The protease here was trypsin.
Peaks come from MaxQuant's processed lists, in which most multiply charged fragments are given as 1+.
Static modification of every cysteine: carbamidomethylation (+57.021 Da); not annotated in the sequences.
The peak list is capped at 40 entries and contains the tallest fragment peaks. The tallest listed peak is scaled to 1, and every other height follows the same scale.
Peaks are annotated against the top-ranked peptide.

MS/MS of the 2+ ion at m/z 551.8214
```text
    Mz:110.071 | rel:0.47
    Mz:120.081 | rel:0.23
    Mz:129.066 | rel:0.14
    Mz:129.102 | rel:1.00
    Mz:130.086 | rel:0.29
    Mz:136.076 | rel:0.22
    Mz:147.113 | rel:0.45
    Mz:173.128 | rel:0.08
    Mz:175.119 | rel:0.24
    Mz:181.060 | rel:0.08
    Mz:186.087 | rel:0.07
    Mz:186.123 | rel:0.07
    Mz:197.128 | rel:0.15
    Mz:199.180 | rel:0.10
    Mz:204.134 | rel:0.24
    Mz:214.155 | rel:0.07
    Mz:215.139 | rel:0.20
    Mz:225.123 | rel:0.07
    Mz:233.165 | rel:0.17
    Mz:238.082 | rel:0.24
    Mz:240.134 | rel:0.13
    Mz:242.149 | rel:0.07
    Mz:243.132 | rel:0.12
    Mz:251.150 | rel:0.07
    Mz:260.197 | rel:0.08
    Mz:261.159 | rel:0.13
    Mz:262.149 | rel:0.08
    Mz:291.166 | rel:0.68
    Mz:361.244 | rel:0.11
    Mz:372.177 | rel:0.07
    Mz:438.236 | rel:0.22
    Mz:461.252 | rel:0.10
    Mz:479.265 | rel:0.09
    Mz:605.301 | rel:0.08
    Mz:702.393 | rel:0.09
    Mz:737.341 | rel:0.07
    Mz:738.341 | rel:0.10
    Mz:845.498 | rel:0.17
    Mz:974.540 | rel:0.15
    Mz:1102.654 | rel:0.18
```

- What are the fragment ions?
  147.113 y1, 260.197 y2, 361.244 y3, 845.498 y7, 974.540 y8, 129.102 y1-H2O, 130.086 y1-NH3, 479.265 y8-NH3²⁺, 240.134 b2-H2O

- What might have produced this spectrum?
  KELELETLK, very high, 99%

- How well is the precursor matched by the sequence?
  The calculated value is m/z 551.8213, and the resulting error is +0.1 ppm.

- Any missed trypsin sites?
  Uncut after K1; total 1.